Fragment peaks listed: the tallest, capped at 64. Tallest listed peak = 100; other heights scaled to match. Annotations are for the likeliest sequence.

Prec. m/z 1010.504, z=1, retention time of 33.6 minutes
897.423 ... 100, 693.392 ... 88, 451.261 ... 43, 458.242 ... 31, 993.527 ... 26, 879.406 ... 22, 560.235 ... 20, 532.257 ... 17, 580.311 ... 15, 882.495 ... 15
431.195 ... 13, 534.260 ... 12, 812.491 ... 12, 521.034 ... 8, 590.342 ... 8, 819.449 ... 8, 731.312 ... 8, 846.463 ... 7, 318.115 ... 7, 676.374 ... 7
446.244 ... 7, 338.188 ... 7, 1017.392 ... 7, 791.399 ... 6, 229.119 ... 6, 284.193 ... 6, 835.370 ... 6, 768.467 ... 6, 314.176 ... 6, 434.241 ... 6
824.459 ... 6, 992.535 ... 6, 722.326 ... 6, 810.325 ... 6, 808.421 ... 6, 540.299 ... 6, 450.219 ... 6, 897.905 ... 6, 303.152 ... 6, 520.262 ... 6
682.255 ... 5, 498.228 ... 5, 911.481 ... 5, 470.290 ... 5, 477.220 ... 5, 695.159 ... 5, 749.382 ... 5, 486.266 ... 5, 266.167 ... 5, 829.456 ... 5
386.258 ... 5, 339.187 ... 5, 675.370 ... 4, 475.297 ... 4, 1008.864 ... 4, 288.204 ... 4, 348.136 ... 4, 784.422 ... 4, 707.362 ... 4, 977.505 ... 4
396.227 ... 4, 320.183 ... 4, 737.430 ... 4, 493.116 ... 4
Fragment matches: y2+ (288.204), b3+ (318.115), b4+ (431.195), y3+ (451.261), b5+ (560.235), y4+ (580.311), y5-NH3+ (676.374), y5+ (693.392), y6-NH3+ (791.399), y6+ (808.421), b7+ (879.406)
Sequences that fit:
- MADIEYRL - 99%
Monoisotopic mass: 1009.4903 Da; Intensity explained: 33%; Backbone bonds with an ion: 6 of 7; Taxon: Homo sapiens; Order not fixed by the main ion series: M1-A2

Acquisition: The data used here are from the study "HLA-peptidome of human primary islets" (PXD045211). The sample was taken from Homo sapiens. Digestion protocol: none (no protease). Note that the instrument was timsTOF SCP.